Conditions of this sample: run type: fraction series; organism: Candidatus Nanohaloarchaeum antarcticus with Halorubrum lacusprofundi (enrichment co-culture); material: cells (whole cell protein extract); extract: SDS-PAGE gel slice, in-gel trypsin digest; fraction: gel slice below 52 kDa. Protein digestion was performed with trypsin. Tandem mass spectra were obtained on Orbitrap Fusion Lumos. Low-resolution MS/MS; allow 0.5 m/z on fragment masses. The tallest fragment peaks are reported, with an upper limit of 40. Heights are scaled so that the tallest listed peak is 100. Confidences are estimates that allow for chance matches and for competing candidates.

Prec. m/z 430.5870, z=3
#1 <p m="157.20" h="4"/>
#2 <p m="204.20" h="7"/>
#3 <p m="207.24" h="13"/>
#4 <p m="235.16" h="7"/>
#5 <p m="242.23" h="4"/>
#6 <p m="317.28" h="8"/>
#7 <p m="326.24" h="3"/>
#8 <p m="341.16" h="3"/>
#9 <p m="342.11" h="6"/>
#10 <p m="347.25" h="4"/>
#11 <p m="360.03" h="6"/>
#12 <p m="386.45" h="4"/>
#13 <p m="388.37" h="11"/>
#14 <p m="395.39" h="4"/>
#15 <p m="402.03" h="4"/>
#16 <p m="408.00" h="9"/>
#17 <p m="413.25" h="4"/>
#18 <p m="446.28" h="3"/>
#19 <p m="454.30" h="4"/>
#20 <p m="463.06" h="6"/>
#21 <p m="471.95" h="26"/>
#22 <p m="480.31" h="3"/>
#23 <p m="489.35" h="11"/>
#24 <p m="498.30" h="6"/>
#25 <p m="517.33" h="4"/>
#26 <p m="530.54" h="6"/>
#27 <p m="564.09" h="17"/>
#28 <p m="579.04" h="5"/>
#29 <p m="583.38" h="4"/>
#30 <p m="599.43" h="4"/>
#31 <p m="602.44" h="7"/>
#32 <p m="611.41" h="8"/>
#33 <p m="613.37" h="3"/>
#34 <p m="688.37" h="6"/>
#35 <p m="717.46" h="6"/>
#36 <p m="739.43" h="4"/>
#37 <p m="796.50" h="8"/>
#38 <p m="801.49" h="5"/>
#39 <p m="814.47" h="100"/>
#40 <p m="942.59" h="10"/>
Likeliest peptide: YAIKPDLTALGK (confident, 99%)
Modifications: none
Monoisotopic mass: 1288.7391 Da
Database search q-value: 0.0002
Measured neutral mass: 1288.739 Da
Order not shown by the fragments: G11-K12
Matched peaks:
y2	204.20
y3	317.28
y4	388.37
y5	489.35
y6	602.44
y7	717.46
y8	814.47
y8^2	408.00
y9	942.59
y9^2	471.95
y11^2	564.09
b2	235.16
b6	688.37
b7	801.49
y8-18	796.50
a2	207.24